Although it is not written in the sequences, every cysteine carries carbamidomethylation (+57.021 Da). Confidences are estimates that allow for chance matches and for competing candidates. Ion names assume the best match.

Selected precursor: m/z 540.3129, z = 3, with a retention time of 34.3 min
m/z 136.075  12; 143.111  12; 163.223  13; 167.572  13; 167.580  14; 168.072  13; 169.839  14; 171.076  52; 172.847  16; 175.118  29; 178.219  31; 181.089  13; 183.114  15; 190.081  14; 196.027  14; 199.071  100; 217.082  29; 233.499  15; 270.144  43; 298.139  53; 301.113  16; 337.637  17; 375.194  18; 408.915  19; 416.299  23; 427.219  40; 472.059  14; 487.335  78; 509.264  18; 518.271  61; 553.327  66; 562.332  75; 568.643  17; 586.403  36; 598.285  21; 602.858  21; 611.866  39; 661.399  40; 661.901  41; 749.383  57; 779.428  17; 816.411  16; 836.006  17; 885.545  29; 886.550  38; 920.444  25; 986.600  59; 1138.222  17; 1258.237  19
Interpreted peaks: y1 +R (175.118); y3 +LK (416.299); y4 +A (487.335); y5 +V (586.403); y8 +GEL (885.545); y9 +T (986.600); y10^2+ +H (562.332); y11^2+ +V (611.866); y12^2+ +V (661.399); b2 +(+26)-DG (199.071); b3 +V (298.139); b9 (920.444); y10-18^2+ (553.327); y11-18^2+ (602.858); a2 (171.076); a3 (270.144); y12^2+ iso1 (661.901)
Best hit: (+26)-DGVVVHTGELVALKR - leaning

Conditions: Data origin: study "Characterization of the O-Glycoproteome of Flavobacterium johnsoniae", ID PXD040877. The sample originates from Flavobacterium johnsoniae UW101. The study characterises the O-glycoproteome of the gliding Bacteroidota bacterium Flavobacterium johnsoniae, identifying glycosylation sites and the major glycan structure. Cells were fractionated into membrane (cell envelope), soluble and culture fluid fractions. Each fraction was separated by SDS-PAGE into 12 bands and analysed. Experimental condition: strain: UW101; extract: SDS-PAGE gel bands, trypsin digest. Enzyme used for proteolysis: trypsin. Instrument used: Orbitrap Fusion Lumos.